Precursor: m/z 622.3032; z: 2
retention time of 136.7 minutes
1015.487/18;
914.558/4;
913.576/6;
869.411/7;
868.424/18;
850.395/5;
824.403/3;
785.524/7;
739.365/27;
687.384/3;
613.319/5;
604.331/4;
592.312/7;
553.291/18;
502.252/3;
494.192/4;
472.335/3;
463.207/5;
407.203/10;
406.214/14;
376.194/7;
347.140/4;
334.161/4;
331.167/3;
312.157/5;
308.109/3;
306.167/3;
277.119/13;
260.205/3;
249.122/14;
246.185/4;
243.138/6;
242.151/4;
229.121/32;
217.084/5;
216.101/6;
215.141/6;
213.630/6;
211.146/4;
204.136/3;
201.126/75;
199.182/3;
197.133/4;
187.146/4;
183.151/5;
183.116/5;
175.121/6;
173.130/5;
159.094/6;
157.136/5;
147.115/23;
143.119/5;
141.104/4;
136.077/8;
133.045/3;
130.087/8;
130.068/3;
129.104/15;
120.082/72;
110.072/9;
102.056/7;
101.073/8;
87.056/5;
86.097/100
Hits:
1) DLFEWFC[+57.0215]VK (0.99)
Theoretical neutral mass: 1242.5743 Da; Bonds covered: 7 of 8; Neutral mass: 1242.592 Da; Cleavage: one end was not made by the enzyme; Order not fixed by the main ion series: D1-L2
Ion assignments:
  86.097 immonium L/I
  102.056 immonium E
  120.082 immonium F
  129.104 y1-H2O
  130.087 y1-NH3
  133.045 immonium C(cam)
  147.115 y1
  159.094 immonium W
  201.126 a2
  229.121 b2
  246.185 y2
  306.167 internal WF-CO
  308.109 internal FC[+57.0215]
  334.161 internal WF
  376.194 b3
  406.214 y3
  463.207 internal FEW
  494.192 internal WFC[+57.0215]
  553.291 y4
  739.365 y5
  850.395 y6-H2O
  868.424 y6
  1015.487 y7

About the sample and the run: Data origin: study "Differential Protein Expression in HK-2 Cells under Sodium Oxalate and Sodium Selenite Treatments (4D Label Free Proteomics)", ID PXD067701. organism=Homo sapiens. Sample conditions: strain: HK-2; material: cells. Proteolysis was carried out with trypsin. Spectra from Q Exactive, fragmentation method HCD.